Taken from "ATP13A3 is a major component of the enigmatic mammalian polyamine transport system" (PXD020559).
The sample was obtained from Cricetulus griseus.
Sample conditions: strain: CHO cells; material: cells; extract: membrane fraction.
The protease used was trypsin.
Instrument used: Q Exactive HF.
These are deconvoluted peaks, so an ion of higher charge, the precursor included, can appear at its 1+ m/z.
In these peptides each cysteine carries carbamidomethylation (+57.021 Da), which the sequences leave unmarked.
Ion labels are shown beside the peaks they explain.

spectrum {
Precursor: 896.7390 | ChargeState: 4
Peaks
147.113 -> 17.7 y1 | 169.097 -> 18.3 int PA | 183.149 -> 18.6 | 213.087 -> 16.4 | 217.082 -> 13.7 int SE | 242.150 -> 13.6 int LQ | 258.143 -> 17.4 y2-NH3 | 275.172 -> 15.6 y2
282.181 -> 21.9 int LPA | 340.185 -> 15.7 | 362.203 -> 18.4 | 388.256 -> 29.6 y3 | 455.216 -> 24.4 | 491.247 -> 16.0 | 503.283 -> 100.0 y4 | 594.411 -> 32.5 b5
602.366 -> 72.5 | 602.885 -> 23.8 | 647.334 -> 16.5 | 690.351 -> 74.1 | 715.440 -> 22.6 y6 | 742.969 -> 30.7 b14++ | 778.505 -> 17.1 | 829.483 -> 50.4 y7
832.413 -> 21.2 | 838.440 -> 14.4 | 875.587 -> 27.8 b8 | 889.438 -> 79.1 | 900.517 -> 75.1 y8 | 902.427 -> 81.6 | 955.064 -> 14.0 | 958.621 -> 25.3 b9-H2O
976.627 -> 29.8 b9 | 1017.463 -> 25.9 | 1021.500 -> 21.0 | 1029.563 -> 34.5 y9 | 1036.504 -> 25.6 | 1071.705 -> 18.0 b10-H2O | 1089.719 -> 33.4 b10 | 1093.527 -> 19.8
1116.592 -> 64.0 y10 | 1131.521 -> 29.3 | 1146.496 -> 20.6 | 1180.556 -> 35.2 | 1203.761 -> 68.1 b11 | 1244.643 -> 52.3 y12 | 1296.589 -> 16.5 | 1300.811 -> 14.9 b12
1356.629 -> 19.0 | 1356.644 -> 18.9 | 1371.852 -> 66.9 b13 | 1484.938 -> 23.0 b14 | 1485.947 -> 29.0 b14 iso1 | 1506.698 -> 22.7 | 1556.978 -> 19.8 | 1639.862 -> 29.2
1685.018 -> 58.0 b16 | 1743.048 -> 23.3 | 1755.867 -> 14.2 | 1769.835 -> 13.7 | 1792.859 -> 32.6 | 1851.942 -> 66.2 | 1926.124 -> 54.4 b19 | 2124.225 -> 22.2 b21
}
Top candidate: RKPVLPALTINPAIAEGPSPTSEGASEANLVDLQK
Certainty: 0.99
Formula: C157H263N43O52 | Precursor mass error: +0.3 ppm | Explained intensity: 53% | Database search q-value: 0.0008 | From protein: Dual specificity mitogen-activated protein kinase kinase 2 (Map2k2, A0A8C2M187) | Protein positions: 5-39 | Precursor neutral mass: 3582.927 Da | Residues the ladder does not order: R1-L5, P6-L8, A15-E16, G17-S19, P20-T21, S22-E23, G24-A25, L30-V31